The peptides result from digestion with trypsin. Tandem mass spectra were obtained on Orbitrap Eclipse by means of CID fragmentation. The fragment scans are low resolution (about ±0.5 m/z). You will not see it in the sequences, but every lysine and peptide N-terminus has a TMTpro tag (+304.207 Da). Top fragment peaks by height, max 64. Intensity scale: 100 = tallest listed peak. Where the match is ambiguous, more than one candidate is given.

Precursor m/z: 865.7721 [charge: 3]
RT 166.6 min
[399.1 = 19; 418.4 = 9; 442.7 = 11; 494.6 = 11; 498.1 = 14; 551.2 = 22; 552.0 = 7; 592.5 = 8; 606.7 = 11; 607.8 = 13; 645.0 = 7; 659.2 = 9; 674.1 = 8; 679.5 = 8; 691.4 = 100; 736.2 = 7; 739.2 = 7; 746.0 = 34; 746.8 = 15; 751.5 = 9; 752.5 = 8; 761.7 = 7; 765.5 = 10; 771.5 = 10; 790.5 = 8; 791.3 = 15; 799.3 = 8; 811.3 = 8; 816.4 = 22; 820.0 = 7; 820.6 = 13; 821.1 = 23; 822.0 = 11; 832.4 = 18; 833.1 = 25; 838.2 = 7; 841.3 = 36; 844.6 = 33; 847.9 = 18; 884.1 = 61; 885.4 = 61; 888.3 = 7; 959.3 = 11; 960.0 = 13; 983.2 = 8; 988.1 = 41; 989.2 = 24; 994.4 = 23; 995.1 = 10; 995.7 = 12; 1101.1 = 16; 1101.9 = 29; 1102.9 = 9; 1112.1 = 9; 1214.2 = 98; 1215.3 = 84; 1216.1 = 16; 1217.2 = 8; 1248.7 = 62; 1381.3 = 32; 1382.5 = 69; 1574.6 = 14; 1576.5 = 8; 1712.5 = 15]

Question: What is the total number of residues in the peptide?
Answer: Peptide length = 19 residues.

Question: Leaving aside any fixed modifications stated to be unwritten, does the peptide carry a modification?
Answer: Yes, it has oxidation on M17.

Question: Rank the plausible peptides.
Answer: EEDYFLIPTAEVPITNM[Oxidation]HR, probability 99%

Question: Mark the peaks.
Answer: y12++ 691.4, b7+ 1214.2, b7+ iso1 1215.3, y7+ 884.1, b5+ 988.1, b4+ 841.3, y12+ 1381.3, b5+ iso1 989.2, b6++ 551.2, b6+ 1101.1, b7++ 607.8, a5+ 960.0, y7++ 442.7, y16++ 959.3, b5++ 494.6, y9+ 1112.1, y8+ 983.2, y10++ 592.5, y5+ 674.1

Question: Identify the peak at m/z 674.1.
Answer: The signal at m/z 674.1 is annotated y5+: the last 5 residues (TNMHR), charge 1+.

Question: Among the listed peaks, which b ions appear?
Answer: b4, b5, b6 and b7.

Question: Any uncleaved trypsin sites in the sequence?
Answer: None.